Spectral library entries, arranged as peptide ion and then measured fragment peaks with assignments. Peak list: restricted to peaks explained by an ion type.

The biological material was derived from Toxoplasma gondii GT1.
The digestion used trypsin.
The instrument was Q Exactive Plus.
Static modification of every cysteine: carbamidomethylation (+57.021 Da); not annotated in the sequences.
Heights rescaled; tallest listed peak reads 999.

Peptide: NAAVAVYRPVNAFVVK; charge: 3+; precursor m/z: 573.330
120.081	999	imm. F
129.102	693	y(1)-H2O
130.085	311	y(1)-NH3
136.075	103	imm. Y
143.117	128	AV-CO internal
147.113	735	y(1)
158.092	611	a(2)
169.060	63	b(2)-NH3
171.112	114	AV internal
186.087	679	b(2)
197.127	86	PV internal
229.132	74	a(3)
240.096	75	b(3)-NH3
246.180	527	y(2)
257.124	593	b(3)
596.842	119	y(10)^2
646.378	111	y(11)^2
681.900	572	y(12)^2
731.433	375	y(13)^2
766.951	295	y(14)^2
873.528	77	y(8)
Assignment confidence: 99%